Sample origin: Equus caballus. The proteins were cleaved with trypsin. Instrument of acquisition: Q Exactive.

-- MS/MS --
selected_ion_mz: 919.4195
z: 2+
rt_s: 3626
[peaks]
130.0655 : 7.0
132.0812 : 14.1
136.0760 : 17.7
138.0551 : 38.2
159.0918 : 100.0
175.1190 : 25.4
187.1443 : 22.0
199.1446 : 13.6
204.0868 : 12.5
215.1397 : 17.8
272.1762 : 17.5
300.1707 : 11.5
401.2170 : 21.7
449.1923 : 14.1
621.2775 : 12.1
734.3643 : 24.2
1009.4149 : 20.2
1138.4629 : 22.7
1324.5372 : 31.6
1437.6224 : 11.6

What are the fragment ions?
ion	m/z
imm. W	159.0918
y1	175.1190
a2	187.1443
b2	215.1397
int(LW-CO)	272.1762
int(LW)	300.1707
b3	401.2170
y4	449.1923
y6	621.2775
y7	734.3643
y9	1009.4149
y10	1138.4629
y11	1324.5372
y12	1437.6224

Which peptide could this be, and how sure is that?
1) TLWLWEC[+57.0215]DITAGGC[+57.0215]R [99%]

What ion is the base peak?
m/z 159.0918 is imm. W: the immonium ion of tryptophan.